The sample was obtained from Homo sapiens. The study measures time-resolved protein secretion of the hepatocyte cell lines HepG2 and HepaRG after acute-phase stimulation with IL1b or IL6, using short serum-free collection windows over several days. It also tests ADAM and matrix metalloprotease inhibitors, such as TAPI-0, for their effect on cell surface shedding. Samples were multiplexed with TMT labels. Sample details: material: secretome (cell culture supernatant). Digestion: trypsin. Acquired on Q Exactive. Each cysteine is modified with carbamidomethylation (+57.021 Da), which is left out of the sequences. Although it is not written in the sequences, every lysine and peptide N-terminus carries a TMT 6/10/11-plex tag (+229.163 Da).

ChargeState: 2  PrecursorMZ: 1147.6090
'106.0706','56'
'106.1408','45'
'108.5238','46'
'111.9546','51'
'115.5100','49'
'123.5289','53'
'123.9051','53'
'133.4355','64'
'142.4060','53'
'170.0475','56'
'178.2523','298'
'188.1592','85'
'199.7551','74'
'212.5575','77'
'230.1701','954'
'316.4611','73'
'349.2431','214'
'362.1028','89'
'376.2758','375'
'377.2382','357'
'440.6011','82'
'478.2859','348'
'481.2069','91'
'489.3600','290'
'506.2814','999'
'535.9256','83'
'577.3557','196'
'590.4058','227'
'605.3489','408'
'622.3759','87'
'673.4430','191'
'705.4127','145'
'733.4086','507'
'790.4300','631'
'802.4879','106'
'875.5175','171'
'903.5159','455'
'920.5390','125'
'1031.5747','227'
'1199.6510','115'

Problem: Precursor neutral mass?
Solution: Taking the proton mass 1.00728 off the m/z and then multiplying by 2 gives 2293.203 Da.

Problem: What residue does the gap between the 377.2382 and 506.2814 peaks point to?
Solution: The gap equals 129.0432 and corresponds to glutamate (E), which has a residue mass of 129.0426.

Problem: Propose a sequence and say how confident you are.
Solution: FEVQGLQPNGEEM(ox)TLK
Reliability: 99%

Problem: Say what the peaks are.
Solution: 376.28 y1, 489.36 y2, 590.41 y3, 377.24 b1, 506.28 b2, 605.35 b3, 733.41 b4, 790.43 b5, 903.52 b6, 1031.57 b7, 673.44 y4-CH4SO, 802.49 y5-CH4SO, 1199.65 y9-CH4SO, 349.24 a1, 478.29 a2, 577.36 a3, 705.41 a4, 875.52 a6, 230.17 tag ion